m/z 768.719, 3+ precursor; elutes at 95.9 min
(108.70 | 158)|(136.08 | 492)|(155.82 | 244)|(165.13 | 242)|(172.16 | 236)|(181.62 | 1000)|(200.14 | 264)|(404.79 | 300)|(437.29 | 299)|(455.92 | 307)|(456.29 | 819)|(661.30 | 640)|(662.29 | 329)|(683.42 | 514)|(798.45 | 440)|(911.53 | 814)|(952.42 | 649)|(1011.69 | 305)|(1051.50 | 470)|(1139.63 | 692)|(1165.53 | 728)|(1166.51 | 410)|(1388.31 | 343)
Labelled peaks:
ion	m/z
imm Y	136.08
y4	456.29
b5	661.30
y6	683.42
y7	798.45
y8	911.53
b7	952.42
b8	1051.50
y10	1139.63
b9	1165.53
Sequence: RIDEM(+15.99)YQVNPMLDNLPAIR - 0.90
PTMs: oxidation on M5 | Theoretical neutral mass: 2303.1402 Da | Bond coverage: 8 of 18 | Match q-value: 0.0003 | Order taken from the database: R1-M5, Y6-Q7, P10-M11, N14-L15, P16-R19

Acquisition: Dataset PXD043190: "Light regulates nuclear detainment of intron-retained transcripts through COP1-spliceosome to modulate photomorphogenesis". Sampled organism(s): Arabidopsis thaliana. Experimental condition: genotype: DCS2 overexpression (YFP tag); treatment: immunoprecipitation bait DCS2 (YFP tag). The proteins underwent trypsin digestion. Instrument: Orbitrap Fusion, HCD.